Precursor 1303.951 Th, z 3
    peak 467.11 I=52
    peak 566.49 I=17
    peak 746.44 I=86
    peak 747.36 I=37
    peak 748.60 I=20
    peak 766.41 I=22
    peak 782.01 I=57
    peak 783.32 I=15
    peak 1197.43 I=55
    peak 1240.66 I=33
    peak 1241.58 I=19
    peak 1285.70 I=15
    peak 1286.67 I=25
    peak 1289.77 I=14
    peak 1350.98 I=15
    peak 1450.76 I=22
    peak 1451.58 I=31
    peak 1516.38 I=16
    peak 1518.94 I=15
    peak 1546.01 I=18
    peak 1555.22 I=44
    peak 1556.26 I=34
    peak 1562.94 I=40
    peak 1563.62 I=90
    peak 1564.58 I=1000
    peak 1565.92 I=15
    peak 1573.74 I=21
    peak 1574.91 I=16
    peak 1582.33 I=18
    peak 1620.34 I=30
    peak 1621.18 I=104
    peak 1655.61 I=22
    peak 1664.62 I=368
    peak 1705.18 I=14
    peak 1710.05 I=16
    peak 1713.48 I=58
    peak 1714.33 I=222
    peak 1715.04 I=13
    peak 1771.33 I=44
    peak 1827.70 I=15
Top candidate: QGANIVSLPEC[Carbamidomethyl]FNSPYGTTYFPDYAEKIPGESTQK with an M+1 precursor, weak, 60%
Observed mass: 3908.831 Da (M+1 peak)
Labelled peaks:
- 746.44: y7
- 1562.94: y14
- 782.01: y14^2+
- 1450.76: y25^2+
- 1563.62: y27^2+ +PE
- 1620.34: y28^2+ +L
- 1713.48: y30^2+ +VS
- 467.11: b5-17
- 766.41: b8-17
- 747.36: y7 M+1

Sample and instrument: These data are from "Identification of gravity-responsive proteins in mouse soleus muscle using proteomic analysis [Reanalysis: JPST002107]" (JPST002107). Sampled organism(s): Mus musculus. Proteolytic enzyme: trypsin. Setup: LTQ Orbitrap Elite, CID. The fragment scans are low resolution (about ±0.5 m/z).